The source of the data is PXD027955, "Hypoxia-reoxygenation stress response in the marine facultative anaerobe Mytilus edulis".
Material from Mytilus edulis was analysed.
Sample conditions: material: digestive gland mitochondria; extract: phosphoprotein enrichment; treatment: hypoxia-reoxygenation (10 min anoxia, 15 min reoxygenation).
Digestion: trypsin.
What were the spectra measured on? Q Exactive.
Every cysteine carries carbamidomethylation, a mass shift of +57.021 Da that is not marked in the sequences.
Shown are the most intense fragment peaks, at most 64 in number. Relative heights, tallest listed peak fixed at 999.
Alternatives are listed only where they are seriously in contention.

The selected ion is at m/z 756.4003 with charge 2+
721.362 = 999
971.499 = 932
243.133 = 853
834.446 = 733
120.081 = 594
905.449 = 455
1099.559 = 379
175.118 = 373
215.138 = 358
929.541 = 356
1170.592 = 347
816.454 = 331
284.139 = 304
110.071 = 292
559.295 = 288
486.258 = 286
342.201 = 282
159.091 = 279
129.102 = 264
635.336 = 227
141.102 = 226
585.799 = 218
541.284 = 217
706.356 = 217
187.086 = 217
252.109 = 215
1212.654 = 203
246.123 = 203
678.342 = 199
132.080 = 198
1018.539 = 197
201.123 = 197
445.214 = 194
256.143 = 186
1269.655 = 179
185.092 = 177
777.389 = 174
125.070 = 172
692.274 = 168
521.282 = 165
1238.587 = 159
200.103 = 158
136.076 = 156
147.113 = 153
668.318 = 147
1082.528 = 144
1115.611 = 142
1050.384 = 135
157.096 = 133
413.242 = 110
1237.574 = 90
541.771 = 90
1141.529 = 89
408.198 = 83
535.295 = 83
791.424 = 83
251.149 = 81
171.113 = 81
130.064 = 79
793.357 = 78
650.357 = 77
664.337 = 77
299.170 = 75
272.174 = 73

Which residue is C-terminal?
It is arginine (R).

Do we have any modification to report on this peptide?
No, there is none to report.

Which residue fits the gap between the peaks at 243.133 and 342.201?
The observed gap, 99.068, agrees with the residue mass of valine (V), 99.068.

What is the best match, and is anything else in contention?
LEVAQHLGENFVR
Assignment confidence: 0.99
Alternatives: none close

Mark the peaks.
175.118	y1 +R
535.295	y4 +NFV
664.337	y5 +E
721.362	y6 +G
834.446	y7 +L
971.499	y8 +H
486.258	y8^2
1099.559	y9 +Q
1170.592	y10 +A
585.799	y10^2
1269.655	y11 +V
635.336	y11^2
243.133	b2 +LE
342.201	b3 +V
413.242	b4 +A
1082.528	y9-NH3
541.284	y9-H2O^2
541.771	y9-NH3^2
215.138	a2
171.113	VA internal
200.103	AQ internal
251.149	HL internal
299.170	VAQ internal
110.071	immonium H
120.081	immonium F

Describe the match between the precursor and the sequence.
Theory gives m/z 756.4019; the error is then -2.1 ppm.